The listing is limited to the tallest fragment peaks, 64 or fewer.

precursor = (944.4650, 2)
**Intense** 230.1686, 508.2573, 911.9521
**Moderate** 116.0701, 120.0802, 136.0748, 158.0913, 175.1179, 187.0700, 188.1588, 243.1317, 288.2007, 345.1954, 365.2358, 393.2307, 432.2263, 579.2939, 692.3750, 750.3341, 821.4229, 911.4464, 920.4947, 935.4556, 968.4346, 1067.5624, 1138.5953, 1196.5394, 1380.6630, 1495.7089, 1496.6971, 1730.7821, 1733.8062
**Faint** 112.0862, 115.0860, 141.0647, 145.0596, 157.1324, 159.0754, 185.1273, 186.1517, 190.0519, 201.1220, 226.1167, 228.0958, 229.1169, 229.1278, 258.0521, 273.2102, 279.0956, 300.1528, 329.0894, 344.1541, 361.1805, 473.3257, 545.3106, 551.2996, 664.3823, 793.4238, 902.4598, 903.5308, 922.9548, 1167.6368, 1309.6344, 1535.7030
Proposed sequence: (tmt)-YDALEVFAGSGTSGQ(deam)R (0.98)
Formula: C79[13C]4H127N20[15N]O29 | Calculated mass: 1886.9213 Da | Share of listed intensity explained: 67% | Backbone bonds with an ion: 10 of 15 | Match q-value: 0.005
Interpreted peaks: 175.1179: y1, 361.1805: y3, 750.3341: y8, 968.4346: y10, 1196.5394: y12, 1309.6344: y13, 1380.6630: y14, 1495.7089: y15, 393.2307: b1, 508.2573: b2, 579.2939: b3, 692.3750: b4, 821.4229: b5, 920.4947: b6, 1067.5624: b7, 1138.5953: b8, 158.0913: y1-NH3, 344.1541: y3-NH3, 902.4598: b6-H2O, 365.2358: a1, 551.2996: a3, 664.3823: a4, 793.4238: a5, 935.4556: p-H2O²⁺, 141.0647: int. GT-H2O, 145.0596: int. GS, 157.1324: int. AL-CO, 159.0754: int. GT, 185.1273: int. AL, 187.0700: int. DA, 201.1220: int. EV-CO, 229.1169: int. EV, 243.1317: int. LE, 300.1528: int. DAL, 112.0862: imm R-NH3, 120.0802: imm F, 136.0748: imm Y, 230.1686: whole tag

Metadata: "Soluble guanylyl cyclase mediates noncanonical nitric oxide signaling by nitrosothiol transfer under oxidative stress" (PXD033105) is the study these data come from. Species in the dataset: Mus musculus and Rattus norvegicus. Peptides were generated by digestion with trypsin. Note that the instrument was Q Exactive HF.